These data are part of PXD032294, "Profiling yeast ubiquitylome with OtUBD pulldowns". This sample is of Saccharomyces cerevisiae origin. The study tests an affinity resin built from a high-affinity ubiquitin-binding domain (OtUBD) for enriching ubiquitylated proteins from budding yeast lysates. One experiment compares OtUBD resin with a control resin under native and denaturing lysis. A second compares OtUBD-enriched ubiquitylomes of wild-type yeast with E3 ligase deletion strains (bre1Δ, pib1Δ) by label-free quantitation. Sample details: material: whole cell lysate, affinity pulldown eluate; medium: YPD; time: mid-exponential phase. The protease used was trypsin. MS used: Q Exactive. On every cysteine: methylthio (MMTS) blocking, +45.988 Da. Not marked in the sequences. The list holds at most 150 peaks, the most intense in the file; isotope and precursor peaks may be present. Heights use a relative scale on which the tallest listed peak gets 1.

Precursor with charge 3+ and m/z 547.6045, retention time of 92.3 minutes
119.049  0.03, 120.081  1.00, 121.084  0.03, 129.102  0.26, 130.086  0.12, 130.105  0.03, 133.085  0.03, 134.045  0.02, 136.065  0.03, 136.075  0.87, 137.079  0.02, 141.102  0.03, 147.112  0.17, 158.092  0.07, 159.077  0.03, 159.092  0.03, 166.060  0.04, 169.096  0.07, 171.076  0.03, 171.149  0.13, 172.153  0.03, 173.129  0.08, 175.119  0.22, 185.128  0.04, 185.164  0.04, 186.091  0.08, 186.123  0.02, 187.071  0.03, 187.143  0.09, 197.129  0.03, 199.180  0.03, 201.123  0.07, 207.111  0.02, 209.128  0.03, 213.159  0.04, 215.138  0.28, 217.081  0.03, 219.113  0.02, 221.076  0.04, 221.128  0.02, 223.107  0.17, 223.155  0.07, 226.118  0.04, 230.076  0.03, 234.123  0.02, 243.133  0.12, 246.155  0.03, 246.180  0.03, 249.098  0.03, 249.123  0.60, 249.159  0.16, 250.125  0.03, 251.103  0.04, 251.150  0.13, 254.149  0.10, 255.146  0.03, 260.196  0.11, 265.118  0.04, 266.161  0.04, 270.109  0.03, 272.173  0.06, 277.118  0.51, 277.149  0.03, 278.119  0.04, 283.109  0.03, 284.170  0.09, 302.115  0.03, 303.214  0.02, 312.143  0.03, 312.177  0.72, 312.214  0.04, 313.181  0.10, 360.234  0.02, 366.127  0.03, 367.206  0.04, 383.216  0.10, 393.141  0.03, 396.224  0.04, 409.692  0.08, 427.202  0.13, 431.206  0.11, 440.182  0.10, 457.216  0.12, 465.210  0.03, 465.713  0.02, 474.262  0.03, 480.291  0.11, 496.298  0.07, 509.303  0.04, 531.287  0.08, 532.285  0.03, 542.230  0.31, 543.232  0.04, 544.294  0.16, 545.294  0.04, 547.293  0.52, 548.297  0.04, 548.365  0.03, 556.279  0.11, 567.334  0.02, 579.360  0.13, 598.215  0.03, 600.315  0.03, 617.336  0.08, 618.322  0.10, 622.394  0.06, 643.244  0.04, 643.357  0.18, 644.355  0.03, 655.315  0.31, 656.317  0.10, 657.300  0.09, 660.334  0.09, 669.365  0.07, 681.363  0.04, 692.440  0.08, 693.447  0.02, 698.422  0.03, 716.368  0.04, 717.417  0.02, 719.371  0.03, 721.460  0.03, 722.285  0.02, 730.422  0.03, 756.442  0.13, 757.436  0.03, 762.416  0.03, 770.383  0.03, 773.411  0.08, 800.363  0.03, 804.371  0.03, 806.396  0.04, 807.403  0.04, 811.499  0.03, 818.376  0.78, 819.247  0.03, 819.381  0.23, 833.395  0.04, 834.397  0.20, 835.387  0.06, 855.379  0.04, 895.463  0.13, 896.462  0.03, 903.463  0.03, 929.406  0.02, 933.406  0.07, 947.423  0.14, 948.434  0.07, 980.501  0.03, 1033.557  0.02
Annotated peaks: 147.11 [y1 +K]; 284.17 [y2 +H]; 431.21 [y3 +M(+15.99)]; 544.29 [y4 +I]; 643.36 [y5 +V]; 756.44 [y6 +L]; 243.13 [b2 +IE]; 129.10 [y1-H2O]; 130.09 [y1-NH3]; 266.16 [y2-H2O]; 367.21 [y3-CH4SO]; 480.29 [y4-CH4SO]; 579.36 [y5-CH4SO]; 692.44 [y6-CH4SO]; 215.14 [a2]; 136.08 [Y immonium]; 130.11 [y1-H2O M+1]; 137.08 [Y immonium M+1]; 545.29 [y4 M+1]; 644.36 [y5 M+1]; 693.45 [y6-CH4SO M+1]
Likeliest peptide: IESYDNYLVIM(+15.99)HK [almost certain]
Formula: C74H113N17O23S | Calculated monoisotopic mass: 1639.7916 Da | Error: +0.0 ppm | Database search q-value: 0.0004 | Taxon: Saccharomyces cerevisiae | Precursor neutral mass: 1639.792 Da